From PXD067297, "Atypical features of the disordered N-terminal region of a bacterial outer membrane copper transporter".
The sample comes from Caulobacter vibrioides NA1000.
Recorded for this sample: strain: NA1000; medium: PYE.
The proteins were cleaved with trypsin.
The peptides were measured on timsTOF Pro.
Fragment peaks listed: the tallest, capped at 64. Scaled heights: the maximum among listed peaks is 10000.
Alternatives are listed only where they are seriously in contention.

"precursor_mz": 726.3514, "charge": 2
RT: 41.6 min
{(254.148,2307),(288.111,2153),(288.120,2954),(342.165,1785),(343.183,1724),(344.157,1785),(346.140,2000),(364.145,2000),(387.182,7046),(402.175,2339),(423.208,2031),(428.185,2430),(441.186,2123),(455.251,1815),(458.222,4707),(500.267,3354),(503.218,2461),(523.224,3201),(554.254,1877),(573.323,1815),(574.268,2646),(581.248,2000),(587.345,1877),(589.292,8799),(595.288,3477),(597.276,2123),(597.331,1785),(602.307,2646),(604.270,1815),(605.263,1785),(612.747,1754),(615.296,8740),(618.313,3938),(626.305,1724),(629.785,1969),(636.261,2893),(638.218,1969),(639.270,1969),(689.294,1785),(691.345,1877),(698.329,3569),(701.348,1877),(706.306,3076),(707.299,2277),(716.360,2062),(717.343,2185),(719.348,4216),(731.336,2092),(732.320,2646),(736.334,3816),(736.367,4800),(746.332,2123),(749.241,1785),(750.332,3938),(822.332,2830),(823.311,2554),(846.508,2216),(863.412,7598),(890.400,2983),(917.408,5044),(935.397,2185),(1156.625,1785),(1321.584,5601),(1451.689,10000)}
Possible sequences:
1. VTDAIDTFGGGTANL - more likely than not
Peak annotations: int. TDA (288.120), int. GTAN (344.157), b4 (387.182), y5-NH3 (458.222), b5 (500.267), y7 (589.292), b6-H2O (597.276), b6 (615.296), b7-H2O (698.329), b7 (716.360), precursor-H2O++ (717.343), y8-NH3 (719.348), y8 (736.367), b8 (863.412), y10-NH3 (935.397), precursor (1451.689)